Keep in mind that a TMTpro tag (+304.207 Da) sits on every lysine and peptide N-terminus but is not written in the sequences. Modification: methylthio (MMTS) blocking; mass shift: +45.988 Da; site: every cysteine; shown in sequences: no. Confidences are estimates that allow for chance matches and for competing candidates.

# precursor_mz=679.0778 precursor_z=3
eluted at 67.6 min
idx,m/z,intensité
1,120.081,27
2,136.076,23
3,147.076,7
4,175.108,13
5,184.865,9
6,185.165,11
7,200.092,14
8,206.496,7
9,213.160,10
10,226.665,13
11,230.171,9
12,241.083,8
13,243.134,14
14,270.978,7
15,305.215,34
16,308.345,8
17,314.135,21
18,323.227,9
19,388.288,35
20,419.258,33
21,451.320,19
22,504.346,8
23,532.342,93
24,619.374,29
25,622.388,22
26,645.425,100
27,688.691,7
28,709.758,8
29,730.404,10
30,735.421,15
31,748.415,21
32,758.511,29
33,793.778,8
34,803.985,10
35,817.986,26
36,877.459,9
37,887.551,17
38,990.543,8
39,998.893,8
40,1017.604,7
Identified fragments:
y2 175.108
b1 419.258
b2 532.342
b3 645.425
b4 758.511
b5 887.551
b9 2+ 817.986
a2 504.346
internal LV-CO 185.165
internal LV 213.160
internal LE 243.134
internal EGK 619.374
internal EEGK 748.415
tag ion 305.215
Best candidate: NIILEEGKEILVG (99%)
Mods: only the fixed ones | Monoisotopic mass: 2034.2222 Da | Mass error: -5.2 ppm | Intensity explained: 57% | Backbone bonds with an ion: 7 of 12 | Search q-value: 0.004 | Species: Homo sapiens | Observed mass: 2034.212 Da | Cleavage: one end was not made by the enzyme

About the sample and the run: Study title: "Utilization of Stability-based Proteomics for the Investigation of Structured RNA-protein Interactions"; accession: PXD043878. The sample material stems from Homo sapiens. Recorded for this sample: strain: LNCaP; material: nuclear lysate. Enzyme: trypsin. Data were collected with HCD fragmentation on Orbitrap Exploris 480.